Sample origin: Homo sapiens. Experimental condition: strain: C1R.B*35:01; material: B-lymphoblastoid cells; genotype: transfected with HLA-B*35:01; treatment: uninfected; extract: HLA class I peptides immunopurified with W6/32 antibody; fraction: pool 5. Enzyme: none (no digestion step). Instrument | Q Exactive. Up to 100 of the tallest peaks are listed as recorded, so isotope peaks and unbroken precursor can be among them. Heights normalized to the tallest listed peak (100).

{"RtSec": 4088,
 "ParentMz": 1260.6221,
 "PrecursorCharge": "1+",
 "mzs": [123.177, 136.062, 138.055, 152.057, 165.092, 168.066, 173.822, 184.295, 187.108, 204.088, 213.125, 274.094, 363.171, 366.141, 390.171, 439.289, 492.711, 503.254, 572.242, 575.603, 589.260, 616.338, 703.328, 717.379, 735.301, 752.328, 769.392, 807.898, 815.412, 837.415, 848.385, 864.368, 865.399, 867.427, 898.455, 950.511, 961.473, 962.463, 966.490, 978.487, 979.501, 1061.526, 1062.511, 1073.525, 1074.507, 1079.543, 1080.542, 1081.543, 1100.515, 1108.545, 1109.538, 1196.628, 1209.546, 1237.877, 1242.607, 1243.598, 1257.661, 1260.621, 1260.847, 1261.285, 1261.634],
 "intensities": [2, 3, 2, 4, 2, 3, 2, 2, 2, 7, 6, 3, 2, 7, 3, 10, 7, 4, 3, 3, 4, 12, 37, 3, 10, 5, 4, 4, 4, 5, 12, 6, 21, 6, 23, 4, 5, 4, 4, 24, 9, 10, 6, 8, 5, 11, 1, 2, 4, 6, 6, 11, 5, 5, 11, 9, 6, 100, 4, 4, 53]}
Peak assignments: 898.455 (y_7) | 1061.526 (y_8 +Y) | 363.171 (b_3 +QAY) | 589.260 (b_5 +PE) | 752.328 (b_6 +Y) | 865.399 (b_7 +L) | 978.487 (b_8 +I) | 1079.543 (b_9 +T) | 572.242 (b_5-NH3) | 735.301 (b_6-NH3) | 848.385 (b_7-NH3) | 961.473 (b_8-NH3) | 1062.511 (b_9-NH3) | 837.415 (a_7) | 1242.607 (parent-H2O) | 1260.621 (parent) | 503.254 (PEYL internal) | 616.338 (PEYLI internal) | 717.379 (PEYLIT internal) | 1080.542 (b_9 13C) | 1261.634 (parent 13C)
Candidate: QAYPEYLITY, 99%
Molecular formula: C61H85N11O18 | Error: +5.9 ppm | Matched intensity: 59% | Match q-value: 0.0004 | Measured neutral mass: 1259.615 Da